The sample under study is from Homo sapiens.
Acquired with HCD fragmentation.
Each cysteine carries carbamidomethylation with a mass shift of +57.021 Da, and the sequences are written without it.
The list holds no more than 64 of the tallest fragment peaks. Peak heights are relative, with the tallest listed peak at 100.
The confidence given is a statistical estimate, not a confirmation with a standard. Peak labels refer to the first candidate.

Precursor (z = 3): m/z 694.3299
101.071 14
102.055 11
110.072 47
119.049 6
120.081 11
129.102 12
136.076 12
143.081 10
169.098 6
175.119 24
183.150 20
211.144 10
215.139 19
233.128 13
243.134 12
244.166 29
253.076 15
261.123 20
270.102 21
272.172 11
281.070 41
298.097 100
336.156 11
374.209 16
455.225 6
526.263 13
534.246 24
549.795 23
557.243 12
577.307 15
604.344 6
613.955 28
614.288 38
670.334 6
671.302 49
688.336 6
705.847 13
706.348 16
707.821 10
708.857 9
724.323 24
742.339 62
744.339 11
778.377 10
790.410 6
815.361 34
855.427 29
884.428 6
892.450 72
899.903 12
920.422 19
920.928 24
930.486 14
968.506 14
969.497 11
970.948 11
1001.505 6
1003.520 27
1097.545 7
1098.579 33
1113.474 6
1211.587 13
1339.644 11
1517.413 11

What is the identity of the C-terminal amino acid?
R, arginine.

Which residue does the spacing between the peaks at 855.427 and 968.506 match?
The separation is 113.079, consistent with leucine or isoleucine (L/I) at residue mass 113.084.

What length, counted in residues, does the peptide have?
Its length is 17 residues.

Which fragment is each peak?
- 175.119: y(1) +R
- 374.209: y(3) +QA
- 534.246: y(4) +C
- 855.427: y(7) +IAH
- 968.506: y(8) +L
- 1097.545: y(9) +E
- 1211.587: y(10) +N
- 892.450: y(15)^2+
- 298.097: b(2) +CH
- 671.302: b(5) +PYL
- 336.156: b(5)^2+
- 742.339: b(6) +A
- 1113.474: b(9) +QNE
- 557.243: b(9)^2+
- 1339.644: b(11) +LI
- 670.334: b(11)^2+
- 705.847: b(12)^2+ +A
- 724.323: b(6)-18
- 270.102: a(2)
- 688.336: parent-18^3+
- 215.139: int. EL-28
- 233.128: int. PY-28
- 243.134: int. EL
- 261.123: int. PY
- 101.071: imm(Q)
- 102.055: imm(E)
- 110.072: imm(H)
- 136.076: imm(Y)
- 706.348: b(12)^2+ M+1

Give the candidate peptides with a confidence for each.
CHPYLAQNELIAHCQAR
Confidence: 0.99

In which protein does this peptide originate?
Aldo-keto reductase family 1 member A1 (AKR1A1, P14550), residues 187 to 203.

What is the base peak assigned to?
For m/z 298.097, the assignment is b(2): the first 2 residues (CH), charge 1+.